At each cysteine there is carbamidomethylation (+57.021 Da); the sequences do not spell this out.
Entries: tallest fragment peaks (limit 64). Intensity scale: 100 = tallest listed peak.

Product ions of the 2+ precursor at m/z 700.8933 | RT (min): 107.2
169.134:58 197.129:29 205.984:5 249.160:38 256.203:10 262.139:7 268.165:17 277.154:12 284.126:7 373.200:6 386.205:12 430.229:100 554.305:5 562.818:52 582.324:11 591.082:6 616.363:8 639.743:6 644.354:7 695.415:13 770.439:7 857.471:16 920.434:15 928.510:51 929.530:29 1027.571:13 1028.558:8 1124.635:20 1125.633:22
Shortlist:
1) LYPVASNLIPADK, probability 99%
Modified residues: none | Molecular formula: C65H105N15O19 | Precursor error: +0.7 ppm | Share of listed intensity explained: 82% | Bond coverage: 8 of 12 | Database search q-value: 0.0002 | Protein match: Sulfur oxidation protein SoxB (soxB, O67671) | Protein positions: 354-366 | Order taken from the database: N7-I9, P10-A11, D12-K13
Marked peaks: y2 = 262.139, y4 = 430.229, y7 = 770.439, y8 = 857.471, y9 = 928.510, y10 = 1027.571, y11 = 1124.635, y11²⁺ = 562.818, y12²⁺ = 644.354, b2 = 277.154, y11-NH3²⁺ = 554.305, a2 = 249.160, PV-CO internal = 169.134, PV internal = 197.129, PVA internal = 268.165, PAD internal = 284.126, ASNL internal = 386.205, PVASNL internal = 582.324, y11 iso1 = 1125.633

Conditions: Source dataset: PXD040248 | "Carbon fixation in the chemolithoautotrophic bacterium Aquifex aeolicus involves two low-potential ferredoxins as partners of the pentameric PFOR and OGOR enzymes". The sample comes from Aquifex aeolicus. Sample details: strain: VF5; material: cells; medium: SME mineral medium with H2/CO2 and thiosulfate; time: late exponential phase; extract: soluble fraction. Peptides were generated by digestion with trypsin. The peptide ions were fragmented by HCD; the mass spectrometer was Q Exactive.